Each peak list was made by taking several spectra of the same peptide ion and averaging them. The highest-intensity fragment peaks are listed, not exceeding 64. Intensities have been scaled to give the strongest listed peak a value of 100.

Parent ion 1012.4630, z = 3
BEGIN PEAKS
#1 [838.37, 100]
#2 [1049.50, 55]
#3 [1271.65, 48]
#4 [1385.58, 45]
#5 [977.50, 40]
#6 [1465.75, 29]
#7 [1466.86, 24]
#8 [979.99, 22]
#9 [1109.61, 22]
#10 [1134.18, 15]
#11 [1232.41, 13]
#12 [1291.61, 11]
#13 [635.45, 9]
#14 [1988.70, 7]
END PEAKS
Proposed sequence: [+304.2054]-VAC[+57.0215]C[+57.0215]GQGAYNGQGVC[+57.0215]TPLSTLC[+57.0215]SDR
Chance of being right: 90%
Elemental formula: C115[13C]7H199N38[15N]O43S4 | Explained intensity: 64% | Backbone bonds with an ion: 5 of 24
Peak identities: 838.37 is y(7); 1465.75 is y(13); 635.45 is b(3) +[+304.2054]-VAC[+57.0215]; 1271.65 is b(9); 1385.58 is b(10) +N; 1291.61 is y(11)-18; 1134.18 is b(19)-18^2+; 1466.86 is y(13) isotope

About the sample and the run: Source organism: Arabidopsis thaliana. Fragmentation used: CID. Low-resolution MS/MS; allow 0.5 m/z on fragment masses.